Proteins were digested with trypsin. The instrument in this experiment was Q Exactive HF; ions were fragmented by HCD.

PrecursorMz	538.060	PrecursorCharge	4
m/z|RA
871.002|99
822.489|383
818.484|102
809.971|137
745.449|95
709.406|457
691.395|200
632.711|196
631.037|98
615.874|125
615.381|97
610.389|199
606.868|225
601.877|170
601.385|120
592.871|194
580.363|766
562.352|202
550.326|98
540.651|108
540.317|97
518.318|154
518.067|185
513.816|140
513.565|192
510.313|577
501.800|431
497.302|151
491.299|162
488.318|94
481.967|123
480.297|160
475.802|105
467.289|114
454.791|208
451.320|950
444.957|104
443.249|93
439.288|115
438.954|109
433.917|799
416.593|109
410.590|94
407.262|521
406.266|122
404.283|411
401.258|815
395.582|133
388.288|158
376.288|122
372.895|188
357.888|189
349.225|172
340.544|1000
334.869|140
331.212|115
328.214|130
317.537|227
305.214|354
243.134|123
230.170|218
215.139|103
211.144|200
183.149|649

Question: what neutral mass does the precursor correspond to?
Subtract 1.00728 from the m/z and multiply the result by 4: 2148.211 Da.

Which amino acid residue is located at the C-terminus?
Lysine, K.

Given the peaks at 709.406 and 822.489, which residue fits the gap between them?
The spacing of 113.083 matches leucine or isoleucine (L/I), whose residue mass is 113.084.

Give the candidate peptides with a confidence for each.
(tmtpro)-VHRPRS(ph)PILEEK(tmtpro)
Posterior probability: 0.99

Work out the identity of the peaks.
451.320 -> y1 | 580.363 -> y2 | 510.313 -> b6-H3PO4^2 | 709.406 -> y3 | 404.283 -> b1 | 822.489 -> y4 | 305.214 -> tag ion | 317.537 -> b5^3 | 562.352 -> y2-H2O | 691.395 -> y3-H2O | 513.565 -> p-H3PO4^4 | 349.225 -> b3^2 | 513.816 -> p-H3PO4^4+i | 376.288 -> a1 | 467.289 -> b5-NH3^2 | 475.802 -> b5^2 | 615.381 -> b8-H3PO4^2 | 443.249 -> b8^3